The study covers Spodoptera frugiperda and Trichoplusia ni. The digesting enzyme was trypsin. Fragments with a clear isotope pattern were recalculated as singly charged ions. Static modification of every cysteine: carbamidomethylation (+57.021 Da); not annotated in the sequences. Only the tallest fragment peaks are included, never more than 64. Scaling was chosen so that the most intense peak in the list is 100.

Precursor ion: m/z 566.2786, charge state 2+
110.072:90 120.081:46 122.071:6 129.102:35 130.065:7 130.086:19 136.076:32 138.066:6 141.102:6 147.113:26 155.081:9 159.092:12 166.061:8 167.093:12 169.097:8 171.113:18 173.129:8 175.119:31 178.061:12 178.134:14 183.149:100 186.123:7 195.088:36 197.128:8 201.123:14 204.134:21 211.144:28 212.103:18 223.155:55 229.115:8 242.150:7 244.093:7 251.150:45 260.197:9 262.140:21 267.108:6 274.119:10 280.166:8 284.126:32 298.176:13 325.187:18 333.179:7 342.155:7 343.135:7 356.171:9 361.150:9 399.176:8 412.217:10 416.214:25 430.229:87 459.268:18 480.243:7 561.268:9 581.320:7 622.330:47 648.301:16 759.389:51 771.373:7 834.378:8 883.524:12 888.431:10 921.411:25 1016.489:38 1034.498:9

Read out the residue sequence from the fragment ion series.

The precursor, m/z 566.2786 with charge state 2+, has neutral mass 1130.543 Da.

y ions, from the C-terminus, starting at water plus a proton (19.018):
y1 147.113: +128.095 = K
y2 262.140: +115.027 = D
y3 333.179: +71.039 = A
y4 430.229: +97.050 = P
y5 561.268: +131.039 = M
y6 648.301: +87.033 = S
y7 834.378: +186.077 = W
y8 921.411: +87.033 = S
y9 1034.498: +113.087 = L/I
Last y ion to MH+: 97.05 = P

b series, N-terminal residue first, counted from a proton (1.007):
b2 211.144: +210.137 = maybe L/I + P; order not shown
b3 298.176: +87.032 = S

PLSWSMPADK matches; calculated mass 1130.543 Da. The steps do not tell L from I, so the letters chosen there are not shown by the ladders.

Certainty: secure
Ion assignments: 147.11 [y1+], 262.14 [y2+], 333.18 [y3+], 430.23 [y4+], 561.27 [y5+], 648.30 [y6+], 834.38 [y7+], 921.41 [y8+], 1034.50 [y9+], 211.14 [b2+], 298.18 [b3+], 129.10 [y1-H2O+], 130.09 [y1-NH3+], 412.22 [y4-H2O+], 1016.49 [y9-H2O+], 280.17 [b3-H2O+], 183.15 [a2+], 361.15 [internal SWS], 159.09 [W immonium]